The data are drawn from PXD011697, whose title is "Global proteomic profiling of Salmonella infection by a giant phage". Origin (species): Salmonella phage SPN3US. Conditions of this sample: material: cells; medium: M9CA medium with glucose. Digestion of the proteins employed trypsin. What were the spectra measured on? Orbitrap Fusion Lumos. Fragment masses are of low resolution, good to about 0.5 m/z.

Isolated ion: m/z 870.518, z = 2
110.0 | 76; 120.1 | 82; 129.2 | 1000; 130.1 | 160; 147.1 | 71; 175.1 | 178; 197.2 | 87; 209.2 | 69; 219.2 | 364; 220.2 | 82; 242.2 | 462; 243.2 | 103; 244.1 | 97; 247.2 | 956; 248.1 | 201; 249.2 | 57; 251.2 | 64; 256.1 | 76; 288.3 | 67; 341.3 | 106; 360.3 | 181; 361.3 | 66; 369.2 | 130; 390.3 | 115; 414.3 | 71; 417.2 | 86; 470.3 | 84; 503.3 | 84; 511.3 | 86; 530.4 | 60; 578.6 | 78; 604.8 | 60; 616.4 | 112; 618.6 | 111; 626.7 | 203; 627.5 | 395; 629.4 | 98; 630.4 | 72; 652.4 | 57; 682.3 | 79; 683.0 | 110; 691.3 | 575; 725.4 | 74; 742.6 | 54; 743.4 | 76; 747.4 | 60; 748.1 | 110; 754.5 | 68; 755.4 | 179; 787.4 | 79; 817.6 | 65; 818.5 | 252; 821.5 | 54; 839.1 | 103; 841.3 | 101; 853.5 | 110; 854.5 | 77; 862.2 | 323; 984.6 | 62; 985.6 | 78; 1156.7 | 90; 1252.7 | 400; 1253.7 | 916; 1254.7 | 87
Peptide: VFIKPGNGK[Carbamidomethyl]IVINQR - moderate
Marked peaks:
- Imm-F, 120.1
- y1, 175.1
- a2, 219.2
- b2, 247.2
- b3, 360.3
- y3, 417.2
- b4-H2O, 470.3
- y4, 530.4
- y10++, 578.6
- y11++, 626.7
- y5, 629.4
- y12++, 691.3
- y6-NH3, 725.4
- y6, 742.6
- y8, 984.6
- y11, 1252.7